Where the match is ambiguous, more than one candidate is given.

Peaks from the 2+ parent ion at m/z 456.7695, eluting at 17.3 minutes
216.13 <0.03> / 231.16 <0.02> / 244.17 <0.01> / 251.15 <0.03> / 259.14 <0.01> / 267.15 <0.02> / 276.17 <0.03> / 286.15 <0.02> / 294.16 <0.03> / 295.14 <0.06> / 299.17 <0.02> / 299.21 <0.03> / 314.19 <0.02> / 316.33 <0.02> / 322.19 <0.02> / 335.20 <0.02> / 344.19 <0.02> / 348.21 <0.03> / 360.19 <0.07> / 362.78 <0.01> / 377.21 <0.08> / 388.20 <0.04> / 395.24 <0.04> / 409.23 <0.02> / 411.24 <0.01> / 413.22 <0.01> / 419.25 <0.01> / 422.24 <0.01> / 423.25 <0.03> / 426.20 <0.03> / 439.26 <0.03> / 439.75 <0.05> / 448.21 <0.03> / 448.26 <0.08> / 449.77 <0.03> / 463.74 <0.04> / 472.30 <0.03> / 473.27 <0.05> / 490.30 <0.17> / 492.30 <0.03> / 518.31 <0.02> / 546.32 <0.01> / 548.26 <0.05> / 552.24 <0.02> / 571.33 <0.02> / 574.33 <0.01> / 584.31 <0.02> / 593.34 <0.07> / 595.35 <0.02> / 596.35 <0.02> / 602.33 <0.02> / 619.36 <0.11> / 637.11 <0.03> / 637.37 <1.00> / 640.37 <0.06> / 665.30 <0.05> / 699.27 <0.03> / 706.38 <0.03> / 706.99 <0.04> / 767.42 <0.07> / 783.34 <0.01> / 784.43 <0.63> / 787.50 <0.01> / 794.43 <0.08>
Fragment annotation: 377.21 -> y3+ | 490.30 -> y4+ | 784.43 -> y6+ | 276.17 -> b2+ | 423.25 -> b3+ | 637.37 -> b5+ | 360.19 -> y3-NH3+ | 473.27 -> y4-NH3+ | 767.42 -> y6-NH3+ | 259.14 -> b2-NH3+ | 518.31 -> b4-H2O+ | 619.36 -> b5-H2O+ | 395.24 -> a3+ | 448.26 -> precursor-NH3++ | 267.15 -> int FF-CO | 295.14 -> int FF
Proposed sequence: KFFLTTR
Reliability: confident
Other candidates: none close
Elemental formula: C44H69N11O10; Theoretical neutral mass: 911.5229 Da; Precursor error: +1.7 ppm; Intensity explained: 66%; Backbone bonds with an ion: 5 of 6; Precursor neutral mass: 911.524 Da; Stretches of unproven order: T6-R7

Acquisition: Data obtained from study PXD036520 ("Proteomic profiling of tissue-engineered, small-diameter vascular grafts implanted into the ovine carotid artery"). Organism: Ovis aries. Peptides were generated by digestion with trypsin. Source instrument: timsTOF Pro.